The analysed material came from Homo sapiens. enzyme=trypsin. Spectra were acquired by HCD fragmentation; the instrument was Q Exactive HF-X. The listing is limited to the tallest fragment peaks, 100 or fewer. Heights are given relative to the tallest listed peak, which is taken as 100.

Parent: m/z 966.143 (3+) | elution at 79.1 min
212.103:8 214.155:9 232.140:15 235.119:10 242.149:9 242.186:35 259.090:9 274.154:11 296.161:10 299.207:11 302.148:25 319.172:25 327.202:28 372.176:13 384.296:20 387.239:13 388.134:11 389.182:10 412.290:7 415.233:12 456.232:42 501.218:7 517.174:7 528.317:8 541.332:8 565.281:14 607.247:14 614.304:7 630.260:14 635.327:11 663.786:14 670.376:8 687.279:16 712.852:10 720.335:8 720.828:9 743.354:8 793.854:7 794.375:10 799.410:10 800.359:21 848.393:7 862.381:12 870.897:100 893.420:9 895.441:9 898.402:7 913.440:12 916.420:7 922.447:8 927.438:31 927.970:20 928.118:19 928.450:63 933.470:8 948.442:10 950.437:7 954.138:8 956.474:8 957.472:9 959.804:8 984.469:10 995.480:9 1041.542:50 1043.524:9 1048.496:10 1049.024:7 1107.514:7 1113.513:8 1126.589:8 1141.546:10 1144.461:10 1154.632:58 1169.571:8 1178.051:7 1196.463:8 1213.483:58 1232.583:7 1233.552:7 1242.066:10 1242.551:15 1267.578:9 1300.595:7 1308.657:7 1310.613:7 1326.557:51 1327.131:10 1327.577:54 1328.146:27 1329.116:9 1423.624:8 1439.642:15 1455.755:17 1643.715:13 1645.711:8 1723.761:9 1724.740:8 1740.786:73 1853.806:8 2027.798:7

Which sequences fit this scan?
LKGIEEEEILPGFILCDPNNLCHSGR, probability 90%

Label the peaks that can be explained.
232.140 [y2] | 242.186 [b2] | 299.207 [b3] | 302.148 [y3-NH3] | 319.172 [y3] | 372.176 [internal IEE] | 384.296 [a4] | 388.134 [internal EEE] | 412.290 [b4] | 415.233 [internal LPGF] | 456.232 [y4] | 501.218 [internal IEEE] | 517.174 [internal EEEE] | 528.317 [internal PGFIL] | 541.332 [b5] | 670.376 [b6] | 799.410 [b7] | 928.450 [b8] | 1041.542 [b9] | 1154.632 [b10] | 1455.755 [b13]

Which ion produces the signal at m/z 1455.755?
Peak at m/z 1455.755, assigned b13: the first 13 residues (LKGIEEEEILPGF), charge 1+.

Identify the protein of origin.
Eukaryotic peptide chain release factor GTP-binding subunit ERF3A (GSPT1, P15170), residues 366 to 391.